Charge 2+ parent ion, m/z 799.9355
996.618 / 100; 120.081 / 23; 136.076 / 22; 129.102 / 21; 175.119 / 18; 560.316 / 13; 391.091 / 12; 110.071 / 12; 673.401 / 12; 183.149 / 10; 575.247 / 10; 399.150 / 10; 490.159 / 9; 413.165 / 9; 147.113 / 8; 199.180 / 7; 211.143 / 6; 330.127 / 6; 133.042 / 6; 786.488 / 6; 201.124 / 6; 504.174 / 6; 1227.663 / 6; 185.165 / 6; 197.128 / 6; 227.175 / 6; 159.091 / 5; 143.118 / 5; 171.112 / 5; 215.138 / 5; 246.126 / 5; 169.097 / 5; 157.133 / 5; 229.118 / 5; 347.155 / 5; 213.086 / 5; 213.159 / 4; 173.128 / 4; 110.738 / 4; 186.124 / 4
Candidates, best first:
1) VDDC[Carbamidomethyl]IPLLLGSVAAR, probability 0.99
Modifications: carbamidomethylation on C4
Molecular formula: C69H119N19O22S
Calculated monoisotopic mass: 1597.8498 Da
Share of listed intensity explained: 45%
Backbone bonds with an ion: 7 of 14
Observed mass: 1597.856 Da
Order not fixed by the main ion series: V1-D3, P6-L7, G10-A14
Fragment ions:
996.618 / 100 <y10+>; 120.081 / 23 <none>; 136.076 / 22 <none>; 129.102 / 21 <none>; 175.119 / 18 <y1+>; 560.316 / 13 <y6+>; 391.091 / 12 <int DDC[Carbamidomethyl]>; 110.071 / 12 <none>; 673.401 / 12 <y7+>; 183.149 / 10 <none>; 575.247 / 10 <none>; 399.150 / 10 <none>; 490.159 / 9 <b4+>; 413.165 / 9 <none>; 147.113 / 8 <none>; 199.180 / 7 <none>; 211.143 / 6 <none>; 330.127 / 6 <b3+>; 133.042 / 6 <imm. C(cam)>; 786.488 / 6 <y8+>; 201.124 / 6 <none>; 504.174 / 6 <int DDC[Carbamidomethyl]I>; 1227.663 / 6 <none>; 185.165 / 6 <none>; 197.128 / 6 <none>; 227.175 / 6 <none>; 159.091 / 5 <none>; 143.118 / 5 <none>; 171.112 / 5 <none>; 215.138 / 5 <none>; 246.126 / 5 <none>; 169.097 / 5 <none>; 157.133 / 5 <none>; 229.118 / 5 <none>; 347.155 / 5 <none>; 213.086 / 5 <none>; 213.159 / 4 <none>; 173.128 / 4 <none>; 110.738 / 4 <none>; 186.124 / 4 <none>

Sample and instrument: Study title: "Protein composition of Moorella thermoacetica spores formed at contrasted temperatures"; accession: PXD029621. The specimen is from Moorella thermoacetica ATCC 39073. Experimental condition: strain: ATCC 39073; material: spores; treatment: sporulation at 55 °C; medium: meat liver agar; extract: total spore protein extract. Proteins were subjected to digestion with trypsin. These are HCD spectra acquired on Exactive Plus.